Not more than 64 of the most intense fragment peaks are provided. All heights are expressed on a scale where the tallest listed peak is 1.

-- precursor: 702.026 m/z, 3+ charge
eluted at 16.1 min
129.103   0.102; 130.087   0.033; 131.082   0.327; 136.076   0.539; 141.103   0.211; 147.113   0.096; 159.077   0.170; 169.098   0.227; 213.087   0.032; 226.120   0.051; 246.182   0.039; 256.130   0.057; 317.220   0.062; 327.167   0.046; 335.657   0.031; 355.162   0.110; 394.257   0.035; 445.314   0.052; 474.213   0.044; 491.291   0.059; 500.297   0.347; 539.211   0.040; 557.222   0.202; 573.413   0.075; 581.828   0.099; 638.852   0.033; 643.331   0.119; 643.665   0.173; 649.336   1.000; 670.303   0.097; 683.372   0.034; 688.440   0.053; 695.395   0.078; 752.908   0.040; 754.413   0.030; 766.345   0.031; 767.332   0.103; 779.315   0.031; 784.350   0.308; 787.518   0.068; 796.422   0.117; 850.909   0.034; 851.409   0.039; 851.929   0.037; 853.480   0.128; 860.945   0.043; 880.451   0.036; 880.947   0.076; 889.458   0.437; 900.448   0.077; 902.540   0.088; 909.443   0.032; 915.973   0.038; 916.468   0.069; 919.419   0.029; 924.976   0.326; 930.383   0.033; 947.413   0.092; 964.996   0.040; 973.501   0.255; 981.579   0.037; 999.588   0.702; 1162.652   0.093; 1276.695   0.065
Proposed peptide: SAPAGESDLNYPDVDKKAVK
How sure: high, 99%
Modified residues: none
Chemical formula: C91H146N24O33
Theoretical neutral mass: 2103.0484 Da
Matched intensity: 81%
Bonds covered: 18 of 19
Protein: Acetyltransferase (SAMN02745219_01243, A0A1M6ELP2)
Neutral mass: 2103.056 Da
Assignments: 147.113 y1 | 246.182 y2 | 317.220 y3 | 445.314 y4 | 573.413 y5 | 688.440 y6 | 394.257 y7^2 | 902.540 y8 | 999.588 y9 | 500.297 y9^2 | 1162.652 y10 | 581.828 y10^2 | 1276.695 y11 | 638.852 y11^2 | 695.395 y12^2 | 752.908 y13^2 | 796.422 y14^2 | 860.945 y15^2 | 889.458 y16^2 | 924.976 y17^2 | 973.501 y18^2 | 649.336 y18^3 | 159.077 b2 | 256.130 b3 | 327.167 b4 | 129.103 y1-H2O | 130.087 y1-NH3 | 981.579 y9-H2O | 491.291 y9-H2O^2 | 880.451 y16-H2O^2 | 880.947 y16-NH3^2 | 915.973 y17-H2O^2 | 916.468 y17-NH3^2 | 964.996 y18-NH3^2 | 131.082 a2 | 141.103 int(AP-CO) | 169.098 int(AP) | 213.087 int(PD) | 226.120 int(PAG) | 355.162 int(PAGE) | 557.222 int(PAGESD) | 683.372 int(PDVDKK) | 136.076 immonium Y

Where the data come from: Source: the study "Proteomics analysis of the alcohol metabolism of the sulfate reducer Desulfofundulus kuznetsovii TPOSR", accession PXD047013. This one is from Desulfofundulus sp. TPOSR. The sample: strain: TPOSR (DSM 110707); genome: GCF_011393055.1; material: cells; treatment: lactate (20 mM) as electron donor; time: mid-exponential phase. Proteins were digested with trypsin. The fragmentation method was HCD, and the measurements were made on Orbitrap Exploris 480.